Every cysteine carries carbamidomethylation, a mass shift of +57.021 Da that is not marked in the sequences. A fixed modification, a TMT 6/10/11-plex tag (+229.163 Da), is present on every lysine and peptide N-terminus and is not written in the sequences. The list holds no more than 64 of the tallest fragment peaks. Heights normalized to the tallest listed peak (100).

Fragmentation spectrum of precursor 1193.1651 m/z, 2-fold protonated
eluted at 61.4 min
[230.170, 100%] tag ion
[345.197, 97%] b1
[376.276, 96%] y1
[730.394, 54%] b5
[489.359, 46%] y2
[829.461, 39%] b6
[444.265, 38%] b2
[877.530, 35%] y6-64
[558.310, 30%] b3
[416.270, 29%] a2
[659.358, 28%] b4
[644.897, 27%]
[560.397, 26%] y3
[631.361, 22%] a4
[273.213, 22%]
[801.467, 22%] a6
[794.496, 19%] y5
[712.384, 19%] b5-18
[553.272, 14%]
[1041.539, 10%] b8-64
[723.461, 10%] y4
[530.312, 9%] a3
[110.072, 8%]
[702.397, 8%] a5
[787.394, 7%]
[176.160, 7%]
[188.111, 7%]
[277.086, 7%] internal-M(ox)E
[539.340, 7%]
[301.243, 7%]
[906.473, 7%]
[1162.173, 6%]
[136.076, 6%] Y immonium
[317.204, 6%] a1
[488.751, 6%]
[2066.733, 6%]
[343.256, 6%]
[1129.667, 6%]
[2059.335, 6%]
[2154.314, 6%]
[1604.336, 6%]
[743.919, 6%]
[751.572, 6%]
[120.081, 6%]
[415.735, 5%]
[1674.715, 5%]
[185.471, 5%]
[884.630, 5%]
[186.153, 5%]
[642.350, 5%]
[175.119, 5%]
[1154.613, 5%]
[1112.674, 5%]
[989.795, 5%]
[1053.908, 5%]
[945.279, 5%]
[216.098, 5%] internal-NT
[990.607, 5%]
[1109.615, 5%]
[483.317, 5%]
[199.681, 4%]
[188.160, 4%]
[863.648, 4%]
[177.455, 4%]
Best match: DVNTAVM(ox)ELLIM(ox)AYALK
Posterior probability: 99%
Lower-ranked matches: n/a
Theoretical neutral mass: 2384.3101 Da; Explained intensity: 74%; Source protein: Phosphoribosyl pyrophosphate synthase-associated protein 1 (Prpsap1, Q9D0M1); Protein positions: 69-85; Neutral mass: 2384.316 Da; Stretches of unproven order: M7-M12

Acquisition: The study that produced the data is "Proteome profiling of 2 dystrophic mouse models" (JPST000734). Origin (species): Mus musculus. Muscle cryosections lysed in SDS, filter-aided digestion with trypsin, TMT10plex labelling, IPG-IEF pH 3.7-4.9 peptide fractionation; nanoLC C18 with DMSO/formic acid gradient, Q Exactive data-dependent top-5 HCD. Sample details: strain: C57BL/6 background; material: tibialis anterior muscle; health: mixed: healthy and Duchenne muscular dystrophy models; time: 80 weeks of age; multiplexed genotypes: wild type, mdx, mdx52 (3 mice each); fraction: IEF fraction 34. Protease for the digest: trypsin. Instrument: Q Exactive (fragmentation by HCD).